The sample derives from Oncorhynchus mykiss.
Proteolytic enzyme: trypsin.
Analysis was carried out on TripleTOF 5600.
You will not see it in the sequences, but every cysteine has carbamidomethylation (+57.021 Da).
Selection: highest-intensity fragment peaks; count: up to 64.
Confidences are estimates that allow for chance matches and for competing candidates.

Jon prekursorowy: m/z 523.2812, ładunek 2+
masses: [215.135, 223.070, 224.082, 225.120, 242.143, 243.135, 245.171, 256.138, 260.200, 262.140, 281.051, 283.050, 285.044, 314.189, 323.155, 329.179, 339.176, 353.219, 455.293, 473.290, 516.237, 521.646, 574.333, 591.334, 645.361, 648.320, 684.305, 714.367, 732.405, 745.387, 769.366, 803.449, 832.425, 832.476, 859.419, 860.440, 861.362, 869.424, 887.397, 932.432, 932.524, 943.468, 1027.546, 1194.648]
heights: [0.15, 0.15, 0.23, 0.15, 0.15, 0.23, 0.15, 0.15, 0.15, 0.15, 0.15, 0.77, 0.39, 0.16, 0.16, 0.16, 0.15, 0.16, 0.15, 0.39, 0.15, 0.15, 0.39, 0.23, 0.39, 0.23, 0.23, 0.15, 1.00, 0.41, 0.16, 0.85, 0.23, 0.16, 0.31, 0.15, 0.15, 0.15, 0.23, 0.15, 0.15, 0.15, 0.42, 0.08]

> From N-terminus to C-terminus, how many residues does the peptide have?
Peptide length = 10 residues.

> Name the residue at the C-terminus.
Arginine, i.e. R.

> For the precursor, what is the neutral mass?
1044.548 Da, where the mass equals 2 times (m/z − 1.00728).

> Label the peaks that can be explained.
732.405 -> y7+, 803.449 -> y8+, 473.290 -> y4+, 574.333 -> y5+, 645.361 -> y6+, 243.135 -> b2+, 314.189 -> y6-H2O++, 215.135 -> a2+, 225.120 -> b2-H2O+

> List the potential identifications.
ELASATNALR, 90%

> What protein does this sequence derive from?
RRM domain-containing protein (GSONMT00072951001, A0A060WJ82), residues 79 to 88 (other genes whose proteins hold it: 2).

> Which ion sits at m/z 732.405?
The peak at m/z 732.405 is assigned to y7+, which represents the last 7 residues (SATNALR), charge 1+.

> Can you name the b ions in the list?
b2.